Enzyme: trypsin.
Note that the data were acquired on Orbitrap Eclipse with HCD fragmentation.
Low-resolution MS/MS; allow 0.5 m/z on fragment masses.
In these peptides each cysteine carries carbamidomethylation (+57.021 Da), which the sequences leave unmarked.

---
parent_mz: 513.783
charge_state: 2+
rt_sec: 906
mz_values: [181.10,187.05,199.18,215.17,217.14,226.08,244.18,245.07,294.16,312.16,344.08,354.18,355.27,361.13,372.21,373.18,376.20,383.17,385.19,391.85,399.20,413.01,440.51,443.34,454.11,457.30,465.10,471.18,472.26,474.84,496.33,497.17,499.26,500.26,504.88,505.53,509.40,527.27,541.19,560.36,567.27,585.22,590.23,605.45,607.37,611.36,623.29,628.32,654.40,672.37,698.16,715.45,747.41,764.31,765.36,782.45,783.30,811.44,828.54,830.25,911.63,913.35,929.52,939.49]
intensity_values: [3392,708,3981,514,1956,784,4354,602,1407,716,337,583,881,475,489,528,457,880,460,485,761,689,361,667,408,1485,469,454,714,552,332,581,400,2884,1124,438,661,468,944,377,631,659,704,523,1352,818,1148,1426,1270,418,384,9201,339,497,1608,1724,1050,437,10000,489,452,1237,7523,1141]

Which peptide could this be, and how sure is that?
1. PTLSQGAQPK (99%)

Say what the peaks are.
y2 at 244.18, y3 at 372.21, y4 at 443.34, y5 at 500.26, y6 at 628.32, y7 at 715.45, y8 at 828.54, y9 at 929.52, b2 at 199.18, b3 at 312.16, b4 at 399.20, b5 at 527.27, y2-H2O at 226.08, y3-H2O at 354.18, y3-NH3 at 355.27, y6-NH3 at 611.36, y8-NH3 at 811.44, b2-H2O at 181.10, b3-H2O at 294.16, b6-NH3 at 567.27, b8-H2O at 765.36, a5 at 499.26, prec-H2O^2+ at 504.88

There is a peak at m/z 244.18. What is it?
That peak, m/z 244.18, is y2: the last 2 residues (PK), charge 1+.

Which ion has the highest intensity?
That's y8 at m/z 828.54, in other words the last 8 residues (LSQGAQPK), charge 1+.